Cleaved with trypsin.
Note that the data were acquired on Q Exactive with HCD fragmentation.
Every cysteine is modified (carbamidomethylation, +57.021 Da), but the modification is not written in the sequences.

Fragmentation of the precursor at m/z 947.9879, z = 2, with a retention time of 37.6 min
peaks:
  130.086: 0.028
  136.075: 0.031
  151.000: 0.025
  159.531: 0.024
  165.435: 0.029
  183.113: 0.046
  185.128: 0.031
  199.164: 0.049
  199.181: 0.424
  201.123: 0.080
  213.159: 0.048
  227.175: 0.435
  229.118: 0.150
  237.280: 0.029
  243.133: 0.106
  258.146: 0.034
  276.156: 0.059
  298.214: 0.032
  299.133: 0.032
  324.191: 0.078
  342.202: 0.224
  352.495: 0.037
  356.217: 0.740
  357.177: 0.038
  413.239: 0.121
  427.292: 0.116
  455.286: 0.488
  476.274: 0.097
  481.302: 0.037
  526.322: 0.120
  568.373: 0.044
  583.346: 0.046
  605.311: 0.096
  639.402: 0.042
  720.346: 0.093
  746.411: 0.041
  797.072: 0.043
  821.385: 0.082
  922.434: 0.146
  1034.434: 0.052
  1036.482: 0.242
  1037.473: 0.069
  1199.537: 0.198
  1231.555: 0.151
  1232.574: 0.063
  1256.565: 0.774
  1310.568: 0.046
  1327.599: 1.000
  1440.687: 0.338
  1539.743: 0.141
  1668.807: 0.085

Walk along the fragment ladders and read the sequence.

Since the precursor at m/z 947.9879 has charge 2+, its neutral mass is 1893.961 Da.

y series, C-terminal residue first, counted from water plus a proton (19.018):
y2 276.156: +257.138 = maybe E + K, or R + T; order not shown
y4 476.274: +200.118 = maybe L/I + S, or T + V; order not shown
y5 605.311: +129.037 = E
y6 720.346: +115.035 = D
y7 821.385: +101.039 = T
y8 922.434: +101.049 = T
y9 1036.482: +114.048 = N
y10 1199.537: +163.055 = Y
y11 1256.565: +57.028 = G
y12 1327.599: +71.034 = A
y13 1440.687: +113.088 = L/I
y14 1539.743: +99.056 = V
Difference between MH+ and the last y ion: 355.23 = a gap that this step does not resolve

b ladder (N-terminus first), start = proton (1.007):
b2 227.175: +226.168 = tentatively L/I + L/I
b3 356.217: +129.042 = E
b4 455.286: +99.069 = V
b5 568.373: +113.087 = L/I
b6 639.402: +71.029 = A

Putting the steps together: [226.168 Da]EVLAGYNTTDE[200.118 Da][257.138 Da]. This is not a full sequence. L is written for L/I.

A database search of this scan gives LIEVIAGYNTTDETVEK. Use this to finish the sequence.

The gap of 226.168 is LI, calculated 226.168.
The gap of 200.118 is TV, calculated 200.116.
The gap of 257.138 is EK, calculated 257.138.
Peptide mass: 1893.957 Da (calculated).

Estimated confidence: 99%
Explained peaks:
276.156: y2+
476.274: y4+
605.311: y5+
720.346: y6+
821.385: y7+
922.434: y8+
1036.482: y9+
1199.537: y10+
1256.565: y11+
1327.599: y12+
1440.687: y13+
1539.743: y14+
1668.807: y15+
227.175: b2+
356.217: b3+
455.286: b4+
568.373: b5+
639.402: b6+
130.086: y1-NH3+
258.146: y2-H2O+
1310.568: y12-NH3+
199.181: a2+
427.292: a4+
183.113: int TV-H2O
185.128: int IA
201.123: int TV
213.159: int VI
229.118: int EV
243.133: int IE
324.191: int IEV-H2O
342.202: int IEV
413.239: int EVIA
136.075: imm Y